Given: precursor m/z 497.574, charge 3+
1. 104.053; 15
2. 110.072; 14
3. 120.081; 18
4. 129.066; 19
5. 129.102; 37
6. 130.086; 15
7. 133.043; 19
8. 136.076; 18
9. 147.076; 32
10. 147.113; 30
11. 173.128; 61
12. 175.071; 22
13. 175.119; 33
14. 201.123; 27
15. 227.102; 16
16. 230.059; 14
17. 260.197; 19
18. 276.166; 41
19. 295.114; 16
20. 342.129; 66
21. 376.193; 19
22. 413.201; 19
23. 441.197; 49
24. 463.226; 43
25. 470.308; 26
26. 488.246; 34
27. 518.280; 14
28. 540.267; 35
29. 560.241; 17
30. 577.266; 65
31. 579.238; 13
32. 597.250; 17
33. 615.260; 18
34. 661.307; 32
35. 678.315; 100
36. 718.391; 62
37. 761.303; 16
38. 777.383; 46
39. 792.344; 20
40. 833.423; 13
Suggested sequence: SSPEDVVVTNSSNR, probability 0.99
Elemental formula: C59H99N19O26 | Matched intensity: 47% | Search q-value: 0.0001 | Protein: Ankyrin-2 (Ank2, Q8C8R3) | Organism: Mus musculus
Matched peaks: 175.12 -> y1, 376.19 -> y3, 463.23 -> y4, 577.27 -> y5, 678.32 -> y6, 777.38 -> y7, 175.07 -> b2, 615.26 -> b6, 560.24 -> y5-NH3, 597.25 -> b6-H2O, 147.08 -> a2, 342.13 -> PED internal, 441.20 -> PEDV internal, 540.27 -> PEDVV internal

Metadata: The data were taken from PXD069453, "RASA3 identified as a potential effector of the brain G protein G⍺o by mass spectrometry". The sample analysed here came from Mus musculus. The sample: material: whole brain lysate immunoprecipitate; treatment: anti-Gαo IP, GDP; dose: 100 µM nucleotide; extract: gel plug in-gel tryptic digest. Enzymatic digestion was performed using trypsin. Measurements were performed with Q Exactive Plus as the instrument.